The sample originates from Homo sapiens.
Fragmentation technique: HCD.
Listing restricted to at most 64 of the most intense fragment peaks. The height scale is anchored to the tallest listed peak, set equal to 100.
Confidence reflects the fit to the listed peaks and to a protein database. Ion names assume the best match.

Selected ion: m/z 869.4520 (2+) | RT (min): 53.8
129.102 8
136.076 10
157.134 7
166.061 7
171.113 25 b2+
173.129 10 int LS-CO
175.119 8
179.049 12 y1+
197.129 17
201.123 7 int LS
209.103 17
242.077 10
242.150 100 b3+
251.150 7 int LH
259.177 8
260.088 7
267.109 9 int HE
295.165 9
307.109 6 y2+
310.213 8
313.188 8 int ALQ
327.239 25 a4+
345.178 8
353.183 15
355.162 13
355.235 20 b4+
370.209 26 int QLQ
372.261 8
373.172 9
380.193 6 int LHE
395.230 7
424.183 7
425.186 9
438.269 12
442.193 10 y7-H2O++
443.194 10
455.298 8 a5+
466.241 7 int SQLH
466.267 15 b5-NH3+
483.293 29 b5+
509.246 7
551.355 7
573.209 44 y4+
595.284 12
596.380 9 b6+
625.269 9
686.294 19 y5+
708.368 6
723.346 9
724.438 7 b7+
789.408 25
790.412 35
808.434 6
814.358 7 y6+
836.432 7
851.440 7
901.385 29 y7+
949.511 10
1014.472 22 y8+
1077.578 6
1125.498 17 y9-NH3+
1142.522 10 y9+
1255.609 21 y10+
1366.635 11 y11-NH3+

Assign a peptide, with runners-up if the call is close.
{"IGALQLQLSQLHEQC(+57.02)": 0.99}

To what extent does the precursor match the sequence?
The error is +0.9 ppm, given a calculated m/z of 869.4513.

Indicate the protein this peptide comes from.
RUN and FYVE domain-containing protein 1 (RUFY1, Q96T51), residues 530 to 544.

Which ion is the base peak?
Peak at m/z 242.150, assigned b3+: the first 3 residues (IGA), charge 1+.

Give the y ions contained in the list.
y1, y2, y4, y5, y6, y7, y8, y9 and y10.